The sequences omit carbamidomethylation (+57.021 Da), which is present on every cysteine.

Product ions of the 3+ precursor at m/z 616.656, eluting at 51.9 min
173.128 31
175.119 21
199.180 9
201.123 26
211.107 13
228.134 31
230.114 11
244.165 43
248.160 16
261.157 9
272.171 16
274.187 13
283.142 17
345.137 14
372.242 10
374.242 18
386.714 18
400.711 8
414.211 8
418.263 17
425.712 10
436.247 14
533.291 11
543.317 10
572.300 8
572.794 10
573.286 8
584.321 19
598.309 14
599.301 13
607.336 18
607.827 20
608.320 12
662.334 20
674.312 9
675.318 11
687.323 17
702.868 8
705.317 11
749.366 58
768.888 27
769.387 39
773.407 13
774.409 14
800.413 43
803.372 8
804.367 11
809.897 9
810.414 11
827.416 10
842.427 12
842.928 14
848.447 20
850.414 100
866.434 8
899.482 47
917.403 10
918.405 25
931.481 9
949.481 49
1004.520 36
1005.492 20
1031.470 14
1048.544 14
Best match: VQESKDIVVTSEDGITK 99%
PTMs: none
Elemental formula: C78H134N20O31
Calculated monoisotopic mass: 1846.9524 Da
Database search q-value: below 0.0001
Measured neutral mass: 1846.946 Da
Identified fragments:
  201.123 y4-NH3++
  211.107 b2-NH3
  228.134 b2
  248.160 y2
  345.137 int. QES
  400.711 b7++
  418.263 y4
  425.712 y8++
  533.291 y5
  572.300 b5
  662.334 y6
  687.323 b6
  749.366 y7
  800.413 b7
  842.427 b16-H2O++
  842.928 b16-H2O++ isotope
  850.414 y8
  866.434 y16-NH3++
  899.482 b8
  949.481 y9
  1048.544 y10

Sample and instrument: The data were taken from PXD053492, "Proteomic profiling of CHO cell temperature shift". The biological source of the sample is Cricetulus griseus. Sample conditions: strain: CHO-K1 (monoclonal antibody producing); material: cells; medium: SFM-II; treatment: temperature shift to 31 °C. Digestion protease: trypsin. These are HCD spectra acquired on Orbitrap Eclipse.